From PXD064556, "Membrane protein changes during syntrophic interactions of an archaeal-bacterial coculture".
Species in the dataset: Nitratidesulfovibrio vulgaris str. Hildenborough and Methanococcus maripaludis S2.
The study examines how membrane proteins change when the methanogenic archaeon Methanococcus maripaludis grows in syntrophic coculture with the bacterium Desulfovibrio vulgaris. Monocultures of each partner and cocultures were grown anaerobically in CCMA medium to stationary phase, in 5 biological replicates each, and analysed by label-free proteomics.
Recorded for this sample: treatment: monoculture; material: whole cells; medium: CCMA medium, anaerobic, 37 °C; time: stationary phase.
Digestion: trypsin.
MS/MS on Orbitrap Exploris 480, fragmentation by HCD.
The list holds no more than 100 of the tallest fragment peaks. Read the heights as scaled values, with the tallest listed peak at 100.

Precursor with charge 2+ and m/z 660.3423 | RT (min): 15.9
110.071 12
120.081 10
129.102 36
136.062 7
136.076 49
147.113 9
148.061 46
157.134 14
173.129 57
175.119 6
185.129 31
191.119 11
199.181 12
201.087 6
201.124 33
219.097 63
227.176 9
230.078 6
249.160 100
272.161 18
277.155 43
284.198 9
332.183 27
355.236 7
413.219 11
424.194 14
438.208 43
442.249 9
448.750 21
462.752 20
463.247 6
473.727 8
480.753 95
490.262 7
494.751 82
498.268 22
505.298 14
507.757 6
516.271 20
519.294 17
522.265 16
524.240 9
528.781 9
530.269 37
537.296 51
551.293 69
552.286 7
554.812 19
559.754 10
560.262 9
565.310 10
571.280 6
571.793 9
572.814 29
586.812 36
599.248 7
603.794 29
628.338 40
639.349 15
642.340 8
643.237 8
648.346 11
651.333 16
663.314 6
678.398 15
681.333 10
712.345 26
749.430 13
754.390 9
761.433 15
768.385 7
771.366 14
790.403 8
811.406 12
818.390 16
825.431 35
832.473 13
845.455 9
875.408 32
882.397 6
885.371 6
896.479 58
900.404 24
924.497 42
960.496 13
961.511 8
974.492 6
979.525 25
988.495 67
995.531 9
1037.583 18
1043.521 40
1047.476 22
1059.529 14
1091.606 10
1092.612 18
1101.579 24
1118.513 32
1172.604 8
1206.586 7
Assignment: LYM[+15.9949]KEHGILAE
Chance of being right: 99%
PTMs: oxidation on M3 | Molecular formula: C59H94N14O18S | Calculated monoisotopic mass: 1318.6591 Da | Precursor error: +8.3 ppm | Intensity explained: 56% | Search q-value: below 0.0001 | Protein match: Large ribosomal subunit protein eL19 (rpl19e, Q6LXD5)
What each peak is: [(110.071, "Imm-H"), (136.076, "Imm-Y"), (148.061, "y(1)"), (157.134, "int. LA-CO"), (185.129, "int. LA"), (199.181, "int. IL-CO"), (201.087, "y(2)-H2O"), (219.097, "y(2)"), (227.176, "int. IL"), (249.160, "a(2)"), (277.155, "b(2)"), (284.198, "int. GIL"), (332.183, "y(3)"), (355.236, "int. GILA"), (424.194, "b(3)"), (438.208, "b(7) 2+"), (448.750, "y(8) 2+"), (490.262, "y(9)-CH4SO 2+"), (494.751, "b(8) 2+"), (522.265, "y(9) 2+"), (551.293, "b(9) 2+"), (552.286, "b(4)"), (571.793, "y(10)-CH4SO 2+"), (586.812, "b(10) 2+"), (603.794, "y(10) 2+"), (628.338, "parent-CH4SO 2+"), (639.349, "y(6)"), (651.333, "parent-H2O 2+"), (663.314, "b(5)-H2O"), (681.333, "b(5)"), (754.390, "b(6)-CH4SO"), (768.385, "y(7)"), (811.406, "b(7)-CH4SO"), (818.390, "b(6)"), (875.408, "b(7)"), (896.479, "y(8)"), (924.497, "b(8)-CH4SO"), (960.496, "a(8)"), (979.525, "y(9)-CH4SO"), (988.495, "b(8)"), (1037.583, "b(9)-CH4SO"), (1043.521, "y(9)"), (1101.579, "b(9)"), (1206.586, "y(10)")]
Another precursor seems to contribute: SIAFEEAEHASK [z=2] - y(1) 147.113, b(2) 201.124, b(3) 272.161, y(7) 771.366, y(8) 900.404, y(9) 1047.476, y(10) 1118.513